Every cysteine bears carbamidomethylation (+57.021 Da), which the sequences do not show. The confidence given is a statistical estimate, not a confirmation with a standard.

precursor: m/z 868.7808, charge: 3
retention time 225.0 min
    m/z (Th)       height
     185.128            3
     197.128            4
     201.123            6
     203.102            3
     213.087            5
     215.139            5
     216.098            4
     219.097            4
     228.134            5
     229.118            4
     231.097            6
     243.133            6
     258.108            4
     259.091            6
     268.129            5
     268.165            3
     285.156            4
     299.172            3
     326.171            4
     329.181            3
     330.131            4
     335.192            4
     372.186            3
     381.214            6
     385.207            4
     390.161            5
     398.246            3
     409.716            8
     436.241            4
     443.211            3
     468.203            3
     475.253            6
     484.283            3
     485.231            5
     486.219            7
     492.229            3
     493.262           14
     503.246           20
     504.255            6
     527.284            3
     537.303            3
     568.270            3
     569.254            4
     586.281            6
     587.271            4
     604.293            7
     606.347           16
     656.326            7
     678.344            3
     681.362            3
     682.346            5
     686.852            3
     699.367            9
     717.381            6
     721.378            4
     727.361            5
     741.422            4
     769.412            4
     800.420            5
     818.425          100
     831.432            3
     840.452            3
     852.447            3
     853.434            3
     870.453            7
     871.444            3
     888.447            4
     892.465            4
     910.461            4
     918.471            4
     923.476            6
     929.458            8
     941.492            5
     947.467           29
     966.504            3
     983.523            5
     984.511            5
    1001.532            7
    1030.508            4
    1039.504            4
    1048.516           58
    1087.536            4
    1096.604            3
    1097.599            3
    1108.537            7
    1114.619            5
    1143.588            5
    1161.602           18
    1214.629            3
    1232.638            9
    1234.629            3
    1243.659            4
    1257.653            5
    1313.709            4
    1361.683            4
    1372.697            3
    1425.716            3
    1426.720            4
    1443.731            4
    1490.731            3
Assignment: SSTNLTINGLLEEALTEPDIGTTSK (prob. 0.99)
Chemical formula: C110H186N28O44
Monoisotopic mass: 2603.3178 Da
Intensity explained: 75%
Bonds covered: 19 of 24
Order not shown by the fragments: S1-N4, T23-K25
Explained peaks: 335.192 y3 +TSK, 436.241 y4 +T, 493.262 y5 +G, 606.347 y6 +I, 721.378 y7 +D, 818.425 y8 +P, 409.716 y8++, 947.467 y9 +E, 1048.516 y10 +T, 1161.602 y11 +L, 1232.638 y12 +A, 1361.683 y13 +E, 1490.731 y14 +E, 390.161 b4, 503.246 b5 +L, 604.293 b6 +T, 717.381 b7 +I, 831.432 b8 +N, 888.447 b9 +G, 1001.532 b10 +L, 1114.619 b11 +L, 1243.659 b12 +E, 1372.697 b13 +E, 1443.731 b14 +A, 475.253 y5-H2O, 800.420 y8-H2O, 929.458 y9-H2O, 1030.508 y10-H2O, 1143.588 y11-H2O, 1214.629 y12-H2O, 258.108 b3-H2O, 485.231 b5-H2O, 486.219 b5-NH3, 586.281 b6-H2O, 587.271 b6-NH3, 699.367 b7-H2O, 983.523 b10-H2O, 984.511 b10-NH3, 1096.604 b11-H2O, 1097.599 b11-NH3, 1425.716 b14-H2O, 1426.720 b14-NH3, 185.128 internal AL, 197.128 internal LT-H2O, 201.123 internal DI-CO, 203.102 internal TT, 213.087 internal PD, 215.139 internal LT, 216.098 internal TN, 228.134 internal NL, 229.118 internal DI, 231.097 internal TE, 243.133 internal LE, 259.091 internal EE, 285.156 internal ING, 326.171 internal PDI, 329.181 internal TNL, 330.131 internal EEA, 443.211 internal LEEA

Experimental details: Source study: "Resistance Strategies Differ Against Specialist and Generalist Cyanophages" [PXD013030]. Sample conditions: organism: Synechococcus; treatment: cyanophage infection. The protein sample was treated with trypsin for digestion. Run on Q Exactive, fragmented with HCD.